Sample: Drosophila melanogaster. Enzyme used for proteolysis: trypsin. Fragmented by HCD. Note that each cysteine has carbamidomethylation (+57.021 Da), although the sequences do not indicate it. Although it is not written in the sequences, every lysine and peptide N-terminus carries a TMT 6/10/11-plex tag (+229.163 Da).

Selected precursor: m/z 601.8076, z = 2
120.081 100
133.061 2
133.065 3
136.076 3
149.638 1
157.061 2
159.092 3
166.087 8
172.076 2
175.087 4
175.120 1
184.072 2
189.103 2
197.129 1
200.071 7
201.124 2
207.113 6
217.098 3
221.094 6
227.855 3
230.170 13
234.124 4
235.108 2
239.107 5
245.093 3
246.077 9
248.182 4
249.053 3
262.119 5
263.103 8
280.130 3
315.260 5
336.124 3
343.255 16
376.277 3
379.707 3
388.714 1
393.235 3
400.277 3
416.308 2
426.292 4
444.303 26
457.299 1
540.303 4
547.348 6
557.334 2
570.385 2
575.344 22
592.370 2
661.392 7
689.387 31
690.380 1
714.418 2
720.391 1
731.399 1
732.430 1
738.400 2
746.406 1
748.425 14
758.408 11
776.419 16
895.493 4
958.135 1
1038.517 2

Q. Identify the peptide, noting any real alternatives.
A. {"LTMNSFNF": 0.99}

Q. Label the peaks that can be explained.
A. {"120.081": "F immonium", "166.087": "y_1", "207.113": "internal SF-CO", "217.098": "internal SF-H2O", "230.170": "cleaved tag", "235.108": "internal SF", "262.119": "y_2-H2O", "263.103": "y_2-NH3", "280.130": "y_2", "315.260": "a_1", "343.255": "b_1", "416.308": "a_2", "426.292": "b_2-H2O", "444.303": "b_2", "547.348": "a_3", "557.334": "b_3-H2O", "575.344": "b_3", "661.392": "a_4", "689.387": "b_4", "748.425": "a_5", "758.408": "b_5-H2O", "776.419": "b_5"}

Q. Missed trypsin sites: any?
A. None.

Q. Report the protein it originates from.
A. Karyopherin alpha 3 (Kap-alpha3, O76522), residues 507 to 514.